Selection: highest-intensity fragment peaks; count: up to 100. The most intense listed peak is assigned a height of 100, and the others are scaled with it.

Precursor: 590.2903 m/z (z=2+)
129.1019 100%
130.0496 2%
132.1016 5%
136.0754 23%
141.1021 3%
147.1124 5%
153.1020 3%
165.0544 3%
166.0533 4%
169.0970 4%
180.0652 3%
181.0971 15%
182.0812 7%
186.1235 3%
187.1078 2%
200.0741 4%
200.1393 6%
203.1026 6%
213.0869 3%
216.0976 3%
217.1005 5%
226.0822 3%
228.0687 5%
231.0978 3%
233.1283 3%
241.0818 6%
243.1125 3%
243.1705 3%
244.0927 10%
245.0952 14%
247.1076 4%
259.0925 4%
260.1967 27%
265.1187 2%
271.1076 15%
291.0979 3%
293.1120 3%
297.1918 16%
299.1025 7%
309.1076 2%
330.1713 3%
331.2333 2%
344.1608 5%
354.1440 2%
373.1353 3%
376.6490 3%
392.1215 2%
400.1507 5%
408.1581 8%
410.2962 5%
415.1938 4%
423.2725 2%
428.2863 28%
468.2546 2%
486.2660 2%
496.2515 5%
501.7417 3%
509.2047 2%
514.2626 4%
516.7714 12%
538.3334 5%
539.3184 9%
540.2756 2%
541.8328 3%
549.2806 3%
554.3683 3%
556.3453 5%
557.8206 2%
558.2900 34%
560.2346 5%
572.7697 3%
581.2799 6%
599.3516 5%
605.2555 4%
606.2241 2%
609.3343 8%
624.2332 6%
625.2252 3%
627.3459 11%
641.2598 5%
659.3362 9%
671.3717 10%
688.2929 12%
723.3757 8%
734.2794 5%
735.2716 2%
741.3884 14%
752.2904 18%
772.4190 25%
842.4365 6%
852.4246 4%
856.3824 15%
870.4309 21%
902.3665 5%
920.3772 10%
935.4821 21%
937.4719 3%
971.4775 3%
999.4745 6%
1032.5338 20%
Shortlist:
* M[Oxidation]PYTDQPAKL (confidence 99%)
Theoretical neutral mass: 1178.5642 Da | Precursor mass error: +1.6 ppm | Intensity explained: 48% | Backbone bonds with an ion: 9 of 9 | Protein's organism: Homo sapiens
Annotated peaks:
y1+ +L 132.1016
y2+ +K 260.1967
y3+ +A 331.2333
y4+ +P 428.2863
y5+ +Q 556.3453
y6+ +D 671.3717
y7+ +T 772.4190
y8+ +Y 935.4821
y9+ +P 1032.5338
y9++ 516.7714
b2+ +M[Oxidation]P 245.0952
b3+ +Y 408.1581
b4+ +T 509.2047
b5+ +D 624.2332
b6+ +Q 752.2904
b8+ +PA 920.3772
y2-NH3+ 243.1705
y5-NH3+ 539.3184
b2-CH4SO+ 181.0971
b3-CH4SO+ 344.1608
b5-CH4SO+ 560.2346
b5-H2O+ 606.2241
b6-CH4SO+ 688.2929
b6-H2O+ 734.2794
b6-NH3+ 735.2716
b8-CH4SO+ 856.3824
b8-H2O+ 902.3665
a2+ 217.1005
prec-CH4SO++ 558.2900
prec-H2O++ 581.2799
int. PAK 297.1918
int. PYTDQ 605.2555
imm. Y 136.0754

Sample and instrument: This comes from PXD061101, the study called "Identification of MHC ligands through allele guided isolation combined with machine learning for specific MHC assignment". The sample originates from Homo sapiens. Recorded for this sample: strain: LP-1; material: cell line MHC class I immunopeptides; extract: sequential acetonitrile elution (mix). These are peptides measured without any protease digest. The measurements used Q Exactive as the mass spectrometer and HCD for fragmentation.